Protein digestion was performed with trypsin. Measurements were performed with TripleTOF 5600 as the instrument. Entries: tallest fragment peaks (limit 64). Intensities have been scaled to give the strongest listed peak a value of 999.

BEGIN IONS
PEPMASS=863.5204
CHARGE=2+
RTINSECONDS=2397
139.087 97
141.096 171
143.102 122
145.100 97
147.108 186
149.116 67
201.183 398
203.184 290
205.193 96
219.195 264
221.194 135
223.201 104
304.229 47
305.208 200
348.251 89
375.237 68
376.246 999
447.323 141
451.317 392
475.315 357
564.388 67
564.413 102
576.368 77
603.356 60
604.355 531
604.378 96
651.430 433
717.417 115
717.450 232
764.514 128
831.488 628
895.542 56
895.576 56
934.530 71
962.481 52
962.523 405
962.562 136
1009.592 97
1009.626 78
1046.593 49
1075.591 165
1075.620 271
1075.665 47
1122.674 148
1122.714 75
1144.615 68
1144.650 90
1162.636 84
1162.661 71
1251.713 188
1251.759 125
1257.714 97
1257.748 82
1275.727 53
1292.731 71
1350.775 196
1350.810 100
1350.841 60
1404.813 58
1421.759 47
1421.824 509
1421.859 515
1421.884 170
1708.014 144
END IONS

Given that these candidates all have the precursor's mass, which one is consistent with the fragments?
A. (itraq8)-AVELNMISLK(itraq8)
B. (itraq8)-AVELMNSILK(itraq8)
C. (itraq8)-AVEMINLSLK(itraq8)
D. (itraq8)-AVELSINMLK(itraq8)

Best fit: A
Matched b and y ions by option: 18 for A, 14 for B, 14 for C and 12 for D.

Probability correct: 0.99
Fragment matches:
- y1, 451.32
- y2, 564.41
- y3, 651.43
- y4, 764.51
- y5, 895.54
- y6, 1009.59
- y7, 1122.67
- y8, 1251.71
- y9, 1350.81
- b1, 376.25
- b2, 475.32
- b3, 604.36
- b4, 717.45
- b5, 831.49
- b6, 962.52
- b7, 1075.62
- b8, 1162.64
- b9, 1275.73
- b8-H2O, 1144.65
- b9-H2O, 1257.71
- a1, 348.25
- a2, 447.32
- a3, 576.37
- a6, 934.53
- tag ion, 305.21